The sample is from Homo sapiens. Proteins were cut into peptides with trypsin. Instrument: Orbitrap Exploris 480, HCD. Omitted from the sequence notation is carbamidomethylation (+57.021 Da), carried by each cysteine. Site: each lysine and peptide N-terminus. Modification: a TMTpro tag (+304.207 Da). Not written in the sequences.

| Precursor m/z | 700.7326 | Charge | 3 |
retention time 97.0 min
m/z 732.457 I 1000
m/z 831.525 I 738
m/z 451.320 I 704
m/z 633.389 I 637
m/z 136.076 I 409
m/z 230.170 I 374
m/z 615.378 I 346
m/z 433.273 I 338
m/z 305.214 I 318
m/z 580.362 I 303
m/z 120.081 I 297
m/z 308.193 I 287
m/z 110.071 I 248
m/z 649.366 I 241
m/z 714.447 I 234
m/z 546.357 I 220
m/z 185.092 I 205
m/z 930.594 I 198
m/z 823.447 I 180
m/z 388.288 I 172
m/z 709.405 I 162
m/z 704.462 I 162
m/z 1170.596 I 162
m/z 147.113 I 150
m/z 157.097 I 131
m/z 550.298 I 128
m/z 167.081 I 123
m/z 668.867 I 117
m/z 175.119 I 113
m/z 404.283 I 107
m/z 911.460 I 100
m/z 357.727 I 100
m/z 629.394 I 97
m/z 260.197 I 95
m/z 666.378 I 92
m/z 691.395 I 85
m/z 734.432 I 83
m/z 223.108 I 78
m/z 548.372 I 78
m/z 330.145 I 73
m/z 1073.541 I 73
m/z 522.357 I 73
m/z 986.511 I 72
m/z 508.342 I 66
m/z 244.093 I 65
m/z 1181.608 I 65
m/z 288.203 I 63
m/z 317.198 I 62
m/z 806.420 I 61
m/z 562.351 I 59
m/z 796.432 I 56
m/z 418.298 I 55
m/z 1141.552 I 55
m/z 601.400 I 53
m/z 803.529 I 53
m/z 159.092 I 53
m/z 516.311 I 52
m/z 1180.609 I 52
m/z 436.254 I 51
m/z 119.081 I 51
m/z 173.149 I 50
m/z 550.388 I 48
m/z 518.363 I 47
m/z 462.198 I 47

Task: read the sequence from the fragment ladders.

At charge 3+, a precursor m/z of 700.7326 gives a neutral mass of 2099.176 Da.

From the C-terminus, the y series, with water plus one proton (19.018) as its origin:
y1 451.320: +432.302 = K(+304.21)
y2 580.362: +129.042 = E
y3 709.405: +129.043 = E
y4 823.447: +114.042 = N
y5 986.511: +163.064 = Y
y6 1073.541: +87.030 = S
y7 1170.596: +97.055 = P
Mass difference, last y ion to MH+: 929.59 = an unread stretch

We read the b series from the N-terminus, starting from a proton (1.007):
b1 433.273: +432.266 = Q with the terminal +304.21
b2 546.357: +113.084 = L/I
b3 633.389: +87.032 = S
b4 732.457: +99.068 = V
b5 831.525: +99.068 = V
b6 930.594: +99.069 = V

The peptide QLSVVVPSYNEEK is the match, with a theoretical mass of 2099.176 Da. The steps do not tell L from I, so the letters chosen there are not shown by the ladders.

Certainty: 0.99
Ions assigned: 451.320 [y1]; 580.362 [y2]; 709.405 [y3]; 823.447 [y4]; 986.511 [y5]; 1073.541 [y6]; 1170.596 [y7]; 433.273 [b1]; 546.357 [b2]; 633.389 [b3]; 732.457 [b4]; 831.525 [b5]; 930.594 [b6]; 562.351 [y2-H2O]; 691.395 [y3-H2O]; 806.420 [y4-NH3]; 615.378 [b3-H2O]; 714.447 [b4-H2O]; 518.363 [a2]; 704.462 [a4]; 803.529 [a5]; 157.097 [internal PS-CO]; 167.081 [internal PS-H2O]; 185.092 [internal PS]; 244.093 [internal NE]; 462.198 [internal PSYN]; 136.076 [imm Y]; 305.214 [cleaved tag]